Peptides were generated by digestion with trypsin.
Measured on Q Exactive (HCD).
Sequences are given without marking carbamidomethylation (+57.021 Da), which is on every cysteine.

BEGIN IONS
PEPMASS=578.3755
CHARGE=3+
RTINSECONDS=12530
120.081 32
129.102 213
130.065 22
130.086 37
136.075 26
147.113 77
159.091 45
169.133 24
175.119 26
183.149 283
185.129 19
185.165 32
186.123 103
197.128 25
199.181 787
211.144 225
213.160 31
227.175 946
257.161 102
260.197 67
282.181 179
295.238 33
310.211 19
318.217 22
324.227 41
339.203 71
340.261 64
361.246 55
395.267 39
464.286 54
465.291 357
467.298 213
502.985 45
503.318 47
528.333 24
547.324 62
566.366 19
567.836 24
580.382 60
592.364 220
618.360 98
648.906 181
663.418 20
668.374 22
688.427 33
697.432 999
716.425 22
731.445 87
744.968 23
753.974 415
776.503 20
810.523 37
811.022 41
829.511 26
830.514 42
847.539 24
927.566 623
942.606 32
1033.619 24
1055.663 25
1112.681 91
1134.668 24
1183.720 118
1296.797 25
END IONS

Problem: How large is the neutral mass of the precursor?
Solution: The calculation (m/z − 1.00728) × 3 returns 1732.105 Da.

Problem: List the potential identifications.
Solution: LLLPLAGKPVIAWTLK
Confidence: 99%

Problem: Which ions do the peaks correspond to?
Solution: y1-H2O at 129.10; y1-NH3 at 130.09; y1 at 147.11; W immonium at 159.09; internal PV-CO at 169.13; internal LP-CO at 183.15; internal LA at 185.13; internal VI-CO at 185.17; internal GK at 186.12; internal PV at 197.13; a2 at 199.18; internal LP at 211.14; internal VI at 213.16; b2 at 227.18; internal AGK at 257.16; y2 at 260.20; internal PLA at 282.18; internal PVI at 310.21; internal LLP at 324.23; internal PLAG at 339.20; b3 at 340.26; y3 at 361.25; b8-NH3²⁺ at 395.27; y8²⁺ at 464.29; y13³⁺ at 465.29; internal PLAGK at 467.30; y14³⁺ at 502.99; y14³⁺ isotope at 503.32; y9²⁺ at 528.33; y4 at 547.32; y11²⁺ at 592.36; y5 at 618.36; y12²⁺ at 648.91; internal PVIAWT at 668.37; y13-H2O²⁺ at 688.43; y13²⁺ at 697.43; y6 at 731.45; y14-H2O²⁺ at 744.97; y14²⁺ at 753.97; y15²⁺ at 810.52; y15²⁺ isotope at 811.02; y7 at 830.51; y8 at 927.57; y9 at 1055.66; y10 at 1112.68; y11 at 1183.72; y12 at 1296.80